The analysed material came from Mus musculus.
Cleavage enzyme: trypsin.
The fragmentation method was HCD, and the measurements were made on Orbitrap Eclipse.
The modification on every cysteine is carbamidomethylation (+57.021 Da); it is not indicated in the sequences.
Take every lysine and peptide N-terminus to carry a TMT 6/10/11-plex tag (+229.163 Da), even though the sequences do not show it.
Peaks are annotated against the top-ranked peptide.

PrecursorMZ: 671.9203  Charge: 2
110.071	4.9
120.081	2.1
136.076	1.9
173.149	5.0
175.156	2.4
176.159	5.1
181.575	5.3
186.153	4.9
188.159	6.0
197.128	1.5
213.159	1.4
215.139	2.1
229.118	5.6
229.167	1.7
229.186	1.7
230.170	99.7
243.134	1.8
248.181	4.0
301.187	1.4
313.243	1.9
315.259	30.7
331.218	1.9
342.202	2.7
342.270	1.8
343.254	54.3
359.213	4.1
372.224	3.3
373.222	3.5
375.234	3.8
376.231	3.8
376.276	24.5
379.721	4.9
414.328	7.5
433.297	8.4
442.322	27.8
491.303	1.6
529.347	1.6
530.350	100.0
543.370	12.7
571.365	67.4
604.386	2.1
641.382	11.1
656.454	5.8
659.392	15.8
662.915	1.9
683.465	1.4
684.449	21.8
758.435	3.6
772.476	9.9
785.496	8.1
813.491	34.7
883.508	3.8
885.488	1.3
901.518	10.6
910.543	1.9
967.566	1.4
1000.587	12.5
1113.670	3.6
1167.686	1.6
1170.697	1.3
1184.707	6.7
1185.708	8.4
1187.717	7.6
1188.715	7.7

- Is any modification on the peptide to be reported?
  No.

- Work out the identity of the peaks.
  376.28	y1
433.30	y2
530.35	y3
659.39	y4
772.48	y5
901.52	y6
1000.59	y7
343.25	b1
442.32	b2
571.37	b3
684.45	b4
813.49	b5
910.54	b6
967.57	b7
641.38	y4-H2O
883.51	y6-H2O
315.26	a1
414.33	a2
543.37	a3
656.45	a4
785.50	a5
662.92	p-H2O++
215.14	internal EI-CO
229.12	internal VE
243.13	internal EI
342.20	internal VEI
230.17	cleaved tag

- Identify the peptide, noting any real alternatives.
  LVEIEPGK
Reliability: 99%

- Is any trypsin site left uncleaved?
  None were missed.

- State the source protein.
  Ras-related protein Rab-39B (Rab39b, Q8BHC1), residues 49 to 56.

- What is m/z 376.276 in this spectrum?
  Ion y1 is the peak at m/z 376.276: the last residue (K), charge 1+.

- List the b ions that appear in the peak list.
  b1, b2, b3, b4, b5, b6 and b7.